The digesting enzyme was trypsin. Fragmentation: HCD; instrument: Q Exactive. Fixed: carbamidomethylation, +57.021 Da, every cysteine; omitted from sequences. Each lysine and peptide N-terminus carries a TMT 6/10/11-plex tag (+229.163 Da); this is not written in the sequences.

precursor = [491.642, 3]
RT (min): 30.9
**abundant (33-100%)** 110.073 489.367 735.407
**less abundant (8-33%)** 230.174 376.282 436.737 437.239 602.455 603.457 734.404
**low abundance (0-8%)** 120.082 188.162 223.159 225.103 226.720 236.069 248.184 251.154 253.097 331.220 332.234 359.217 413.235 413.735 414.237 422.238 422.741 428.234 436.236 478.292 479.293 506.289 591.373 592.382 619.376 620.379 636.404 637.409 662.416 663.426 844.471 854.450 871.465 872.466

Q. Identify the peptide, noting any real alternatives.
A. EFLDHIIK (confidence 99%)

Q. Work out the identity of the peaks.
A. 110.073 (imm H), 120.082 (imm F), 223.159 (internal HI-CO), 225.103 (internal DH-CO), 230.174 (intact tag), 251.154 (internal HI), 253.097 (internal DH), 331.220 (a_1), 359.217 (b_1), 376.282 (y_1), 436.236 (b_5++), 478.292 (a_2), 489.367 (y_2), 506.289 (b_2), 602.455 (y_3), 619.376 (b_3), 734.404 (b_4), 871.465 (b_5)